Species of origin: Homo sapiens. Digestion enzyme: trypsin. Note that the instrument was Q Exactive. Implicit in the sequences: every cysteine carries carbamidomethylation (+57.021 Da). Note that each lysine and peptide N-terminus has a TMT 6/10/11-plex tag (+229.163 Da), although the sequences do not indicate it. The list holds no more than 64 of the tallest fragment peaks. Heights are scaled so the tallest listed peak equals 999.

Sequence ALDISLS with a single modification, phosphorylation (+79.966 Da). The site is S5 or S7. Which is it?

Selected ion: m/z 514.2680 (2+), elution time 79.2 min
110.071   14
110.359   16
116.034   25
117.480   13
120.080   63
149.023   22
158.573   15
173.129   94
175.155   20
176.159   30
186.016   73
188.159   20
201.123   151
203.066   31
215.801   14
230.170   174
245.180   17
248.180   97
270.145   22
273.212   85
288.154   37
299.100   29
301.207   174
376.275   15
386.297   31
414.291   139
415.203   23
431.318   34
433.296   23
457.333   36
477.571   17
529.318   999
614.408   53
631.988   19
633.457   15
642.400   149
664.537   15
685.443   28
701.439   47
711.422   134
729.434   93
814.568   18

The modification is placed on S7, which gives ALDISLS(ph). With the modification on S7 there is a fit to y1 at 186.016, y2 at 299.100 and b5 at 729.434; with it on S5 there is not.

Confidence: 99%
Interpreted peaks: {"186.016": "y1", "201.123": "y2-H3PO4", "230.170": "tag ion", "273.212": "a1", "288.154": "y3-H3PO4", "299.100": "y2", "301.207": "b1", "386.297": "a2", "414.291": "b2", "529.318": "b3", "614.408": "a4", "642.400": "b4", "701.439": "a5", "711.422": "b5-H2O", "729.434": "b5"}